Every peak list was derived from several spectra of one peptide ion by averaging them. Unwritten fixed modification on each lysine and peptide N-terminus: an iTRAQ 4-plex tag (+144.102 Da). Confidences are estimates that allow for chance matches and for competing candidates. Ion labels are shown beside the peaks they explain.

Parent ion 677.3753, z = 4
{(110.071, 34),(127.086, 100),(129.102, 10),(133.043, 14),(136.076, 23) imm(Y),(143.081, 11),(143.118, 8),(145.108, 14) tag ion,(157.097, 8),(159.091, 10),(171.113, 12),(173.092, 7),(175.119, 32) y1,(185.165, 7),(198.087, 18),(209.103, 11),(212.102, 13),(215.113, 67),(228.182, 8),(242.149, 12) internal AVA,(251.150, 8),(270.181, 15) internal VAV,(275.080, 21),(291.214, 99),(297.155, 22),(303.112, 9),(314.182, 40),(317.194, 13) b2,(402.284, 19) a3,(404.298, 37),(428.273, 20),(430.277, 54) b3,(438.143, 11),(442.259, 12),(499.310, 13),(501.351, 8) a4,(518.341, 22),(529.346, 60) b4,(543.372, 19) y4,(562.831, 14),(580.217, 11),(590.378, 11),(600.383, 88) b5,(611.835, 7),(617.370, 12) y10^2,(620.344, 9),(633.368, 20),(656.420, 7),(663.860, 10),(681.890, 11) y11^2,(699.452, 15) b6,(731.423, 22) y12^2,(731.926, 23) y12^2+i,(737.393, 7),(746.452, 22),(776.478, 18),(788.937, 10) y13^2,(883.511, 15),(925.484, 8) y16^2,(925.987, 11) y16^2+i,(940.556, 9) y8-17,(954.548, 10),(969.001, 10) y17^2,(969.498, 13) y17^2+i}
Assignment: TALVAVASGSEDVEYITVVDVLRR
Confidence in the match: firm
Competing matches: nothing close
Elemental formula: C116[13C]3H200N31[15N]O39
Calculated mass: 2705.4721 Da
Intensity explained: 38%
Residues the ladder does not order: T1-A2, G9-E11, Y15-D20, V21-R23

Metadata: Sample organism: Plasmodium falciparum. Precursors were fragmented using HCD.